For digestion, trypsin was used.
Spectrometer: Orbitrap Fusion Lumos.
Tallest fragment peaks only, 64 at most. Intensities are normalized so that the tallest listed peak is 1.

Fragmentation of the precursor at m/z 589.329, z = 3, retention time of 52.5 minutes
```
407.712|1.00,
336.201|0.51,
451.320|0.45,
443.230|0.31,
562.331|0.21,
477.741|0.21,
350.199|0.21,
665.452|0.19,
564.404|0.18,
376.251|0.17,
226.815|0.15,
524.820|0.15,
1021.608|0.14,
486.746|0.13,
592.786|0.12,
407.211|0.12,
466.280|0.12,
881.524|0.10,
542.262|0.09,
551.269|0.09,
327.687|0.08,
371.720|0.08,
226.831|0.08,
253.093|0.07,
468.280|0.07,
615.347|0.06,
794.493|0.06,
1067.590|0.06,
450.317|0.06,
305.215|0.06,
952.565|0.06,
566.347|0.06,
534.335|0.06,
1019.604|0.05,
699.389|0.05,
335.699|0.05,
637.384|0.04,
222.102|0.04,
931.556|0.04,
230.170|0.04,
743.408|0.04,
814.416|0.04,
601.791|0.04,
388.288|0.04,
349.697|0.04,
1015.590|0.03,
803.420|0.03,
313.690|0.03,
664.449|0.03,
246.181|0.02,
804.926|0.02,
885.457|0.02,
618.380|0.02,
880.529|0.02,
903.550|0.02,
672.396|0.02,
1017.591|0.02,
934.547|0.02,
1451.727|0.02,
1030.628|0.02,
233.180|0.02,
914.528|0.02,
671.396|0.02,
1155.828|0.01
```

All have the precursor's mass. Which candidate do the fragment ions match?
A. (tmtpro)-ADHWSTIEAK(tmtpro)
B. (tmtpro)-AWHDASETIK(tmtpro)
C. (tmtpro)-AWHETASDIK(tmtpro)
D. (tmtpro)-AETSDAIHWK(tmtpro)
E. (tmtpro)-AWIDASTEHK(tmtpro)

Choice B, (tmtpro)-AWHDASETIK(tmtpro).

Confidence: 99%
Fragment assignments:
int(HD) 253.09
cleaved tag 305.22
b3^2+ 350.20
b1 376.25
b4^2+ 407.71
b5^2+ 443.23
y1 451.32
b6-H2O^2+ 477.74
b6^2+ 486.75
a2 534.34
b7-H2O^2+ 542.26
b7^2+ 551.27
b2 562.33
y2 564.40
b8-H2O^2+ 592.79
b8^2+ 601.79
y3 665.45
a3 671.40
b3 699.39
y4 794.49
b4 814.42
y5 881.52
b5 885.46
y6-H2O 934.55
y6 952.57
y7 1067.59